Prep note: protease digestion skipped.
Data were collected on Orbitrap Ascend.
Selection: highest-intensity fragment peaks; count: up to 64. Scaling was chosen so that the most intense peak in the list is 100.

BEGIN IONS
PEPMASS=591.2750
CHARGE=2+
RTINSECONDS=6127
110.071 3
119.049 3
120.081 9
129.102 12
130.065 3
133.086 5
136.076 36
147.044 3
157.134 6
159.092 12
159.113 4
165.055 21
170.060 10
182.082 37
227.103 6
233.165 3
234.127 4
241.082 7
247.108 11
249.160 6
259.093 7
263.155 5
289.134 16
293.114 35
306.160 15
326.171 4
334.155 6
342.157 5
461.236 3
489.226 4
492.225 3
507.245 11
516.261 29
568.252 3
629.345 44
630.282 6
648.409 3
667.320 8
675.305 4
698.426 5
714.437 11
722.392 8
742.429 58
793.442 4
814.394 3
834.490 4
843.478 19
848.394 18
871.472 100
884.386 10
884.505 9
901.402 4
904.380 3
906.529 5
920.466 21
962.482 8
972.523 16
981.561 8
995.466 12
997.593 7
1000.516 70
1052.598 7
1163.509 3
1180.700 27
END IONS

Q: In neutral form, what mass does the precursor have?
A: Using (m/z − 1.00728) × 2, the mass is 1180.535 Da.

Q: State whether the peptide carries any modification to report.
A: No reportable modification.

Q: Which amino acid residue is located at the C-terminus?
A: Y, that is, tyrosine.

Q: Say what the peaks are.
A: 182.082 is y1 | 136.076 is Imm-Y | 848.394 is y7 | 306.160 is a2 | 995.466 is y8 | 159.092 is Imm-W | 507.245 is y4 | 120.081 is Imm-F | 334.155 is b2 | 342.157 is internal FGH | 901.402 is b7 | 326.171 is internal PEV | 675.305 is b5 | 489.226 is internal FFGH | 110.071 is Imm-H

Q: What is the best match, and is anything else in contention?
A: WFFGHPEVY
Est. probability: 0.99

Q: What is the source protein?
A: Cytochrome c oxidase subunit 1 (MT-CO1, P00395), residues 236 to 244.

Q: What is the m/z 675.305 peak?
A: The peak at m/z 675.305 belongs to b5, i.e. the first 5 residues (WFFGH), charge 1+.

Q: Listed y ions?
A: y1, y4, y7 and y8.

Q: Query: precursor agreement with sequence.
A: Referenced to the computed m/z of 591.2744, the error is +1.1 ppm.